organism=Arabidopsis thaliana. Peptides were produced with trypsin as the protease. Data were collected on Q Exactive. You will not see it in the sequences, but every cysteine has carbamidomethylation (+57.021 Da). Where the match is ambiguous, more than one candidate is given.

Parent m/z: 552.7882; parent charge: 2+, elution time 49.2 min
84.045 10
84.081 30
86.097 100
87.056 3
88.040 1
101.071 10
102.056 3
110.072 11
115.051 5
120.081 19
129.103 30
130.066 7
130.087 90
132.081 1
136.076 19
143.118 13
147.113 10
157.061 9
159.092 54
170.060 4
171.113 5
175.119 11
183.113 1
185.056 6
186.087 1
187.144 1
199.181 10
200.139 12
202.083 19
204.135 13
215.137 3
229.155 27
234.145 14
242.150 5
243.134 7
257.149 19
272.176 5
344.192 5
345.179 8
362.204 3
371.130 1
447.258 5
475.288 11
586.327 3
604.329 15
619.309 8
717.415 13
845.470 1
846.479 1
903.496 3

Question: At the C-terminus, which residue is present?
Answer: The residue is lysine (K).

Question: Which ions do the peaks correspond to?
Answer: 147.113: y1 | 234.145: y2 | 362.204: y3 | 475.288: y4 | 604.329: y5 | 717.415: y6 | 903.496: y7 | 202.083: b2 | 129.103: y1-H2O | 130.087: y1-NH3 | 344.192: y3-H2O | 345.179: y3-NH3 | 586.327: y5-H2O | 185.056: b2-NH3 | 215.137: LE-CO internal | 242.150: LQ internal | 243.134: LE internal | 84.045: Imm-E-H2O | 84.081: Imm-K-NH3 | 86.097: Imm-L/I | 87.056: Imm-N | 101.071: Imm-Q | 102.056: Imm-E | 159.092: Imm-W

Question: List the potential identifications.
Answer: SNWLELQSK, firm

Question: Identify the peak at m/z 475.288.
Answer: Ion: y4. m/z: 475.288. Corresponds to the last 4 residues (LQSK), charge 1+.

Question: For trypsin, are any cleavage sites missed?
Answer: None present.

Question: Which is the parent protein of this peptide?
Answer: Tetratricopeptide repeat (TPR)-like superfamily protein (TRAPPC8, F4KCR0), residues 620 to 628; it is shared, with other genes numbering 4.

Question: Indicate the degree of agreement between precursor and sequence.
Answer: That is an error of +0.7 ppm, since the calculated m/z is 552.7878.